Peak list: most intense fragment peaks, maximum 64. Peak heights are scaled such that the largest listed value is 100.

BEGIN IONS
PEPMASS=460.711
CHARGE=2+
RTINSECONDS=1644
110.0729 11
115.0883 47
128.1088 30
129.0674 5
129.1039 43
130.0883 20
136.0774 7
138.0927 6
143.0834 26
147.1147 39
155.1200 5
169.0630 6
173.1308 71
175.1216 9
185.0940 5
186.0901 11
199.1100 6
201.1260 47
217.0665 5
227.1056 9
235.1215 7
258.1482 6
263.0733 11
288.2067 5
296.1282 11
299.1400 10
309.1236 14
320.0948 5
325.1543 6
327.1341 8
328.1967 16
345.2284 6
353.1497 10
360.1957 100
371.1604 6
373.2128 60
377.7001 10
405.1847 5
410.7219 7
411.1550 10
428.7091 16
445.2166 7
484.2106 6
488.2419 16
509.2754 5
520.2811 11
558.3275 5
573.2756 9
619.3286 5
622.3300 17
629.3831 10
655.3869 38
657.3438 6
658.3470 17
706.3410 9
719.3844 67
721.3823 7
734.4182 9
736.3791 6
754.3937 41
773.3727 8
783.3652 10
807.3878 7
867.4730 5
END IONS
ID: M[Oxidation]DGIDPEK
P(correct): 0.99
Mods: oxidation on M1
Monoisotopic mass: 919.3957 Da
Share of listed intensity explained: 23%
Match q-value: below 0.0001
Observed mass: 919.407 Da
Annotation: 129.1039 y1-18, 130.0883 y1-17, 147.1147 y1, 258.1482 y2-18, 263.0733 b2, 320.0948 b3, 373.2128 y3, 428.7091 parent-64^2+, 484.2106 b5-64, 488.2419 y4, 658.3470 y6, 773.3727 y7

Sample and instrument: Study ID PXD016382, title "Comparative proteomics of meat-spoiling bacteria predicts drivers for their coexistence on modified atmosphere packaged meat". Conditions of this sample: material: bacterial cells; medium: meat simulation medium; time: exponential growth phase. Peptides were generated by digestion with trypsin. The mass spectrometer used was Q Exactive HF-X, with HCD as the fragmentation method.